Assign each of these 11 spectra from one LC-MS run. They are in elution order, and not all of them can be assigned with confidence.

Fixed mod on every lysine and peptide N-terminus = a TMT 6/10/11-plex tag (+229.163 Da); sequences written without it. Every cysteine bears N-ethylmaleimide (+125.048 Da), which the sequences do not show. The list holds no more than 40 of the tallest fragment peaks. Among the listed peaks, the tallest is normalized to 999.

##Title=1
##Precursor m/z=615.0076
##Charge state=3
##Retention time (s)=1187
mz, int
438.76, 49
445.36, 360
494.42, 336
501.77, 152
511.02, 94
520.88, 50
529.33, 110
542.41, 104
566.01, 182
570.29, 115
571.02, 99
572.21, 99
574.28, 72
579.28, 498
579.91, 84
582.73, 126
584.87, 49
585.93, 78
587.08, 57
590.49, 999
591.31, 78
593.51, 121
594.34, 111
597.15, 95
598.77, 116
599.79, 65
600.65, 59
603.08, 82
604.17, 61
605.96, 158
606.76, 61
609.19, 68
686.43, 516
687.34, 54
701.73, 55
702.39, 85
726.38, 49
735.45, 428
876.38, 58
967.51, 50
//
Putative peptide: AAAATAPPSPGPAQPGPR
Probability correct: 60%
Neutral mass: 1842.001 Da
Matched peaks: {"438.76": "y9++", "570.29": "y12-H2O++", "579.28": "y12++", "605.96": "y13-H2O++", "609.19": "p-H2O+++", "686.43": "b6", "687.34": "b6 isotope", "876.38": "y9", "967.51": "b9"}

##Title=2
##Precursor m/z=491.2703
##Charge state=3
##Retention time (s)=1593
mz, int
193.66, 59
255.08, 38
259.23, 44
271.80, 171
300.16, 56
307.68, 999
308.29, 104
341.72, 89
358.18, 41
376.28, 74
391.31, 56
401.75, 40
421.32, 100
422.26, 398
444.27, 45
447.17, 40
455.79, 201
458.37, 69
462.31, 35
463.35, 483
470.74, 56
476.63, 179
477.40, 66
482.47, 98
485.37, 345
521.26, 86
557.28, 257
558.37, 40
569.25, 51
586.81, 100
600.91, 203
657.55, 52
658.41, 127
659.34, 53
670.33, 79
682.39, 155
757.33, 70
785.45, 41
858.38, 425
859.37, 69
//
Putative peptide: RLDTSLGCPR
Probability correct: 99%
Explained intensity: 48%; Backbone bonds with an ion: 6 of 9; Taxon: Mus musculus; Neutral mass: 1470.789 Da; Order taken from the database: L2-D3, G7-C8, P9-R10
Matched peaks: {"193.66": "b1++", "255.08": "y2-NH3", "307.68": "b3++", "401.75": "b5++", "458.37": "b6++", "485.37": "p-H2O+++", "557.28": "y4", "558.37": "y4 isotope", "600.91": "b8++", "670.33": "y5", "757.33": "y6", "785.45": "b5-NH3", "858.38": "y7", "859.37": "y7 isotope"}

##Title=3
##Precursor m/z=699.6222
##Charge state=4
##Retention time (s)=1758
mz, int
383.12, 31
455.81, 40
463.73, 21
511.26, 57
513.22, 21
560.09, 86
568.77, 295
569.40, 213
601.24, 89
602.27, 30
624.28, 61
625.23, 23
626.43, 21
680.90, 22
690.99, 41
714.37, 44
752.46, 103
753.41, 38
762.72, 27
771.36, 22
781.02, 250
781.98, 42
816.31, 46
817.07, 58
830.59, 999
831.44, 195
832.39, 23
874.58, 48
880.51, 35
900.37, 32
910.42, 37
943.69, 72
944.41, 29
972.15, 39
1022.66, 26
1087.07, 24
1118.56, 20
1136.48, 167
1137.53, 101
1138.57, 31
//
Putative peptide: NAGEIGEMKDGVPEGTQLQAHR
Probability correct: 99%
Explained intensity: 69%; Backbone bonds with an ion: 12 of 21; Neutral mass: 2794.460 Da; Order taken from the database: N1-E4, M8-G11, P13-E14, A20-R22
Matched peaks: {"383.12": "y3", "455.81": "y8++", "511.26": "y4", "568.77": "y10++", "601.24": "b4", "602.27": "b4 isotope", "624.28": "y5", "625.23": "y5 isotope", "714.37": "b5", "752.46": "b10++ or y6", "771.36": "b6", "781.02": "b11++", "830.59": "b12++", "900.37": "b7", "910.42": "y8", "972.15": "b15++", "1022.66": "b16++", "1118.56": "y10-H2O", "1136.48": "y10", "1137.53": "y10 isotope"}

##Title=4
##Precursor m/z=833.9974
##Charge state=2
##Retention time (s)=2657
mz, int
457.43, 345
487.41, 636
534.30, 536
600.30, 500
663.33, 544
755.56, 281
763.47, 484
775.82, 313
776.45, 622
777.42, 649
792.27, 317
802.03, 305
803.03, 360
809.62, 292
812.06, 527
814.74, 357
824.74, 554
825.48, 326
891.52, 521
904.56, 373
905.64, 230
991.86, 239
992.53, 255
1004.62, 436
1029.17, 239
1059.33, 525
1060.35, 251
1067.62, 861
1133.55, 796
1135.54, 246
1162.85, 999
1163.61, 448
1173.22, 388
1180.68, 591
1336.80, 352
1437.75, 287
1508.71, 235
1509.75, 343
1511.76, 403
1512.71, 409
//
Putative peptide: TGVIYQIEGTK
Probability correct: 99%
Explained intensity: 46%; Backbone bonds with an ion: 7 of 10; Taxon: Mus musculus; Neutral mass: 1665.980 Da; Order taken from the database: G2-V3, G9-K11
Matched peaks: {"487.41": "b3", "534.30": "y3 or y7++", "600.30": "b4", "663.33": "y4", "763.47": "b5", "776.45": "y5", "824.74": "p-H2O++", "891.52": "b6", "904.56": "y6", "905.64": "y6 isotope", "1004.62": "b7", "1067.62": "y7", "1133.55": "b8", "1180.68": "y8", "1336.80": "y10"}

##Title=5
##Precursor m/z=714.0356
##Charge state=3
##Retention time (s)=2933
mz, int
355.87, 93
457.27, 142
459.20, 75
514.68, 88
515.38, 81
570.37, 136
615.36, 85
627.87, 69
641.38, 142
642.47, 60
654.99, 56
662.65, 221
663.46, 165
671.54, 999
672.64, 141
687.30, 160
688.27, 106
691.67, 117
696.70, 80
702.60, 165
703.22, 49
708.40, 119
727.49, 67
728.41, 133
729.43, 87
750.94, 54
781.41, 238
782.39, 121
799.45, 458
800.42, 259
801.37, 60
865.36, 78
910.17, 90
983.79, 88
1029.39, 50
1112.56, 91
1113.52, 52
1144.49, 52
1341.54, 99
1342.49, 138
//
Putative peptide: QVLASAPTDNNLCHFR
Probability correct: 99%
Explained intensity: 56%; Backbone bonds with an ion: 10 of 15; Taxon: Mus musculus; Neutral mass: 2139.085 Da; Order taken from the database: Q1-V2, P7-D9, N10-L12
Matched peaks: {"457.27": "b2", "459.20": "y3", "514.68": "y7++", "570.37": "b3", "641.38": "b4", "642.47": "b4 isotope", "671.54": "y10++", "687.30": "y4", "727.49": "b12++", "728.41": "b5", "781.41": "b6-H2O", "799.45": "b6", "910.17": "b14++", "983.79": "b15++", "1112.56": "b9", "1113.52": "b9 isotope", "1341.54": "y10"}

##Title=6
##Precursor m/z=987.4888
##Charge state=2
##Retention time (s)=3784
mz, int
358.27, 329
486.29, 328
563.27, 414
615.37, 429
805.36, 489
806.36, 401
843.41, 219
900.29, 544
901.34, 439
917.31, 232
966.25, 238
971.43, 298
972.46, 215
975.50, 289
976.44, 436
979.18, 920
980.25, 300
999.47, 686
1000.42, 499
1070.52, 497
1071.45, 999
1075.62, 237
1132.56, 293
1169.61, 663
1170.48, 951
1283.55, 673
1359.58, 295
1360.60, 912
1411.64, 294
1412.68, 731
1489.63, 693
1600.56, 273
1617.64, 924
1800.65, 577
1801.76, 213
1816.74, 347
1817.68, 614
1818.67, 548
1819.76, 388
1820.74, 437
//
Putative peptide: QQECGVAVLEQMER
Probability correct: 99%
Explained intensity: 33%; Backbone bonds with an ion: 9 of 13; Taxon: Mus musculus; Neutral mass: 1972.963 Da; Order taken from the database: L9-E10, Q11-R14
Matched peaks: {"358.27": "b1", "486.29": "b2", "563.27": "y4", "615.37": "b3", "805.36": "y6", "843.41": "b4", "900.29": "b5", "971.43": "a6", "975.50": "y8", "999.47": "b6", "1000.42": "b6 isotope", "1070.52": "b7", "1169.61": "b8", "1359.58": "y11", "1411.64": "b10"}

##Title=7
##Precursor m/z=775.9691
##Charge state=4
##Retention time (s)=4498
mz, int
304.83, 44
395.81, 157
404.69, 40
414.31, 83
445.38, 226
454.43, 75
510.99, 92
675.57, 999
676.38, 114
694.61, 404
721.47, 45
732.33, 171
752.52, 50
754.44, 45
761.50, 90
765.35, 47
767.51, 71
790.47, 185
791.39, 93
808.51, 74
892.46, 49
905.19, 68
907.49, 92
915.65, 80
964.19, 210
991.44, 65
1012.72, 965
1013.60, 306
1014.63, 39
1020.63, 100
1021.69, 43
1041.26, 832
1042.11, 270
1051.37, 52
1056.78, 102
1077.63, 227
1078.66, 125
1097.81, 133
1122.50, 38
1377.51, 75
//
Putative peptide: ALPPLSVLGPPPPKPNRPPNVDLTR
Probability correct: 90%
Explained intensity: 74%; Backbone bonds with an ion: 9 of 24; Taxon: Mus musculus; Neutral mass: 3099.847 Da; Order taken from the database: A1-L2, P12-R25
Matched peaks: {"304.83": "b4++", "404.69": "b6++", "414.31": "b2", "454.43": "b7++", "510.99": "b8++", "675.57": "y16+++", "694.61": "y17+++", "721.47": "b5", "732.33": "y18+++", "765.35": "y19+++", "790.47": "b6-H2O", "791.39": "b6-H2O isotope", "808.51": "b6", "907.49": "b7", "915.65": "y14++", "964.19": "y15++", "1012.72": "y16++", "1020.63": "b8", "1021.69": "b8 isotope", "1041.26": "y17++", "1077.63": "b9", "1078.66": "b9 isotope", "1097.81": "y18++"}

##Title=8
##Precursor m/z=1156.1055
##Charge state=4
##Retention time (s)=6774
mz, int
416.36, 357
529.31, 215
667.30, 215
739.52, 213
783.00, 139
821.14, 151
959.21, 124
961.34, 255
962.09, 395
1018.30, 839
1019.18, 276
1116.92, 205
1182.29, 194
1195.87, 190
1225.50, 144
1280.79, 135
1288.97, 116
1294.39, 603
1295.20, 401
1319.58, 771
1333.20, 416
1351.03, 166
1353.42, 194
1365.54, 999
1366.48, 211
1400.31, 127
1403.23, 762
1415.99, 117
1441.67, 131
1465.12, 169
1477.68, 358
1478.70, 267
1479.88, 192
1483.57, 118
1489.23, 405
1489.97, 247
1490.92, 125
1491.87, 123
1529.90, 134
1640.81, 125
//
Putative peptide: ADLPPPEEEKVEEIPEEWELYYPQKLDLEYSR
Probability correct: 90%
Explained intensity: 42%; Backbone bonds with an ion: 12 of 31; Taxon: Mus musculus; Neutral mass: 4620.393 Da; Order taken from the database: A1-D2, P4-E8, E9-K10, V11-I14, P15-E17, L20-Y21, P23-L26, L28-R32
Matched peaks: {"416.36": "b2", "529.31": "b3", "667.30": "y5", "739.52": "y10++", "783.00": "b10++", "821.14": "y11++", "959.21": "y13++", "1018.30": "b14++", "1116.92": "y15++", "1182.29": "y24+++", "1195.87": "b17++", "1280.79": "b26+++", "1288.97": "b18++", "1294.39": "y18++", "1351.03": "y19++ or b28-H2O+++", "1353.42": "b19++", "1477.68": "y10", "1478.70": "y10 isotope", "1640.81": "y11"}

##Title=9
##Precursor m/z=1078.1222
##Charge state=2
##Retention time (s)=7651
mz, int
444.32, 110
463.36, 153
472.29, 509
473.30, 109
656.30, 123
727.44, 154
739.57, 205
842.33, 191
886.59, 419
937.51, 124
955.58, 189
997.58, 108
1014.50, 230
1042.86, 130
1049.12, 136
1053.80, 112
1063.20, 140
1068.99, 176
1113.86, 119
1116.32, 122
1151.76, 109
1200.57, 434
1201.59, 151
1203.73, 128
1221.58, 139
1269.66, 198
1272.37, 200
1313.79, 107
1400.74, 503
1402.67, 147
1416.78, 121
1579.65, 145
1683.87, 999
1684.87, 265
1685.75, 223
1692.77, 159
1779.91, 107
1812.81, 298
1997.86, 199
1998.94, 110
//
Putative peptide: IEPSVSLWQFYLSK
Probability correct: 99%
Explained intensity: 76%; Backbone bonds with an ion: 12 of 13; Taxon: Mus musculus; Neutral mass: 2154.230 Da; Order taken from the database: P3-S4
Matched peaks: {"444.32": "a2", "463.36": "y2", "472.29": "b2", "473.30": "b2 isotope", "656.30": "b4", "727.44": "a5", "739.57": "y4", "842.33": "b6", "886.59": "y5", "937.51": "b7-H2O", "955.58": "b7", "997.58": "y6-NH3", "1014.50": "y6", "1068.99": "p-H2O++", "1200.57": "y7", "1201.59": "y7 isotope", "1269.66": "b9", "1313.79": "y8", "1400.74": "y9", "1416.78": "b10", "1579.65": "b11", "1683.87": "y12", "1684.87": "y12 isotope", "1692.77": "b12", "1779.91": "b13", "1812.81": "y13"}

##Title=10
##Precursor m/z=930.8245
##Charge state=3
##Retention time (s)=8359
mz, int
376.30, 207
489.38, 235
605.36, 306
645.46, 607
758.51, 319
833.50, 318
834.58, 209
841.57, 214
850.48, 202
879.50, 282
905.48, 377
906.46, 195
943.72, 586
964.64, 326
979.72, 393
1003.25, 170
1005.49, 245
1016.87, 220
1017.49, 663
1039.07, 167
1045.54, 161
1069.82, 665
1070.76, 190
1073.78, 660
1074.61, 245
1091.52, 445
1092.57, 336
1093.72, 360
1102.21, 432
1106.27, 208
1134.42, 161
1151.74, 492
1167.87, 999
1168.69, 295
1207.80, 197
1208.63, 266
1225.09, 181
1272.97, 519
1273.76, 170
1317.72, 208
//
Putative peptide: IFDLDGDECLSHGEFLGVLK
Probability correct: 99%
Explained intensity: 57%; Backbone bonds with an ion: 12 of 19; Taxon: Mus musculus; Neutral mass: 2789.452 Da; Order taken from the database: F2-D3, L4-D5, G6-D7, C9-H12, G13-E14
Matched peaks: {"376.30": "y1", "489.38": "y2", "605.36": "b3", "645.46": "y4", "758.51": "y5", "833.50": "b5", "834.58": "b5 isotope", "841.57": "b12-H2O++", "850.48": "b12++", "905.48": "y6", "906.46": "y6 isotope", "943.72": "b14++", "979.72": "y15++", "1005.49": "b7", "1016.87": "b15++", "1073.78": "b16++", "1091.52": "y8", "1092.57": "y8 isotope", "1093.72": "y17++", "1102.21": "b17++", "1134.42": "b8", "1151.74": "b18++", "1225.09": "y19++"}

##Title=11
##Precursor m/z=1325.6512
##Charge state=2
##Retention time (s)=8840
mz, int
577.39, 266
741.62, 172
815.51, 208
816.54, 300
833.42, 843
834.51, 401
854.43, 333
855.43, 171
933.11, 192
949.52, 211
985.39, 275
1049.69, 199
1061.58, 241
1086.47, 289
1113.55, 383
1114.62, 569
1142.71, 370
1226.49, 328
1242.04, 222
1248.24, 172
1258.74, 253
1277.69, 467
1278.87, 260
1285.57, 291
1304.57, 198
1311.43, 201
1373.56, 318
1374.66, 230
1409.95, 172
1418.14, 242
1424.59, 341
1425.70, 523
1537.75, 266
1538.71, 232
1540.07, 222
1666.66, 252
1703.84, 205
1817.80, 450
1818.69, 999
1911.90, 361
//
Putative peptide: AFEYNMQIFSELDQAGSMLAR
Probability correct: 90%
Explained intensity: 48%; Backbone bonds with an ion: 7 of 20; Taxon: Mus musculus; Neutral mass: 2649.288 Da; Order taken from the database: A1-N5, S10-E11, L12-D13, Q14-R21
Matched peaks: {"577.39": "y5 or b3", "815.51": "y8-H2O", "833.42": "y8", "834.51": "y8 isotope", "854.43": "b5", "855.43": "b5 isotope", "985.39": "b6", "1061.58": "y10", "1113.55": "b7", "1226.49": "b8", "1277.69": "y12", "1278.87": "y12 isotope", "1373.56": "b9", "1374.66": "b9 isotope", "1424.59": "y13", "1537.75": "y14", "1538.71": "y14 isotope", "1817.80": "b13"}

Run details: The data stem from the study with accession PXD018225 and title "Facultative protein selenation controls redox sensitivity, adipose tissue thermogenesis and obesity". Origin (species): Mus musculus. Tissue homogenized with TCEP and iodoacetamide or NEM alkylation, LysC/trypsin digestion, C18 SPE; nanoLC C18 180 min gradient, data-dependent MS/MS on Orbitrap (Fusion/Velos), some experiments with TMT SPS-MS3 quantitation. Enzyme used for proteolysis: trypsin. MS/MS on LTQ Orbitrap Velos, fragmentation by CID. Fragment tolerance: 0.5 m/z.